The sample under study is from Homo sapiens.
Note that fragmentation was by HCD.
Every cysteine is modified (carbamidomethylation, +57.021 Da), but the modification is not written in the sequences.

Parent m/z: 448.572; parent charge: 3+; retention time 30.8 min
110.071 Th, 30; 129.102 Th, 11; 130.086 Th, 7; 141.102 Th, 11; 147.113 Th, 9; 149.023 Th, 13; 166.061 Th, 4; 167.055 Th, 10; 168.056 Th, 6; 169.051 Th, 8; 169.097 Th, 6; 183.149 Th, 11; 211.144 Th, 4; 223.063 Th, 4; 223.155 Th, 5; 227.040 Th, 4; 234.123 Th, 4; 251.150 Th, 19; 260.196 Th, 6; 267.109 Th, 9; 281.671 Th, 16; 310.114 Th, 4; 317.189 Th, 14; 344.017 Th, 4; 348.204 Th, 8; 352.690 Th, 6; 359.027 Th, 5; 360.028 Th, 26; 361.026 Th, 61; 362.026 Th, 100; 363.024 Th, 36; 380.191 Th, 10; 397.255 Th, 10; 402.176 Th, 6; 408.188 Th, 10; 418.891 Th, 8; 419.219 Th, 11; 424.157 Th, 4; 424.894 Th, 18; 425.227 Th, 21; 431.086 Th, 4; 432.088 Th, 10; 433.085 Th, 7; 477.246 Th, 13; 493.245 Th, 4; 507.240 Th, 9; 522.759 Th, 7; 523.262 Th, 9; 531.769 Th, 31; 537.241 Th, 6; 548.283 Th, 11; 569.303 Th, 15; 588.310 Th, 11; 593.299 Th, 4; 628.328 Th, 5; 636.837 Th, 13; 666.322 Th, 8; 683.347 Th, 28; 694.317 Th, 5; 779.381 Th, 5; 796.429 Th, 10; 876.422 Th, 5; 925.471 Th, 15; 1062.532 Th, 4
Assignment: APLHEINGDHLK
Match probability: 99%
Calculated mass: 1342.6993 Da
Intensity explained: 41%
From protein: Glypican-4 (GPC4, O75487)
Location: 47-58
Species: Homo sapiens
Neutral mass: 1342.694 Da
Residues whose order the peaks leave open: G8-D9
Identified fragments: 147.113 = y1; 260.196 = y2; 397.255 = y3; 569.303 = y5; 683.347 = y6; 796.429 = y7; 925.471 = y8; 1062.532 = y9; 531.769 = y9++; 588.310 = y10++; 636.837 = y11++; 424.894 = y11+++; 169.097 = b2; 548.283 = b5; 129.102 = y1-H2O; 130.086 = y1-NH3; 666.322 = y6-NH3; 522.759 = y9-H2O++; 628.328 = y11-NH3++; 141.102 = a2; 310.114 = int GDH; 348.204 = int PLH; 380.191 = int LHE; 424.157 = int NGDH; 477.246 = int PLHE; 110.071 = imm. H; 425.227 = y11+++ iso1